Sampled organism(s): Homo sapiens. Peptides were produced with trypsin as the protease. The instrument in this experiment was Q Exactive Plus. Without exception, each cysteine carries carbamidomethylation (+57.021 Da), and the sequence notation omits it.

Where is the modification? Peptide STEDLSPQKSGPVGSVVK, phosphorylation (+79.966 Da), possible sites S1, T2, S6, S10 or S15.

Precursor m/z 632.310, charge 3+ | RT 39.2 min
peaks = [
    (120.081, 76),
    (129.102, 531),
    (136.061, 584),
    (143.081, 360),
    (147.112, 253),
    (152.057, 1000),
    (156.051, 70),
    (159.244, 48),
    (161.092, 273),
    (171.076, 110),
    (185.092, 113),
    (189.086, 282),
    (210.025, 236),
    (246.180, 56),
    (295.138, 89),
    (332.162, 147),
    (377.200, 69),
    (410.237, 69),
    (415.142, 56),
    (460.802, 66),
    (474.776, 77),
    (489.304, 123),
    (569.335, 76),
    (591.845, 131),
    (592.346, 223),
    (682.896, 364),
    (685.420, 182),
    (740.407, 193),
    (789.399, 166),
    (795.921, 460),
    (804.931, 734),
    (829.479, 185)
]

Ion(s) b2 at 189.086 and y15++ at 789.399: match for S6, no match for T2. y12++ at 591.845 and y9 at 829.479: consistent with S6, not with S10. The site that agrees with b2 at 189.086 and y15++ at 789.399 is S6 and not S1. The modified residue is S6: STEDLS[+79.9663]PQKSGPVGSVVK.

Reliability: firm, 99%
Ion assignments: 129.102 [y1-H2O], 147.112 [y1], 161.092 [a2], 171.076 [b2-H2O], 189.086 [b2], 246.180 [y2], 415.142 [b4-H2O], 489.304 [y5], 591.845 [y12++], 682.896 [y14-H3PO4++], 685.420 [y7], 740.407 [y15-H3PO4++], 789.399 [y15++], 804.931 [y16-H3PO4++], 829.479 [y9]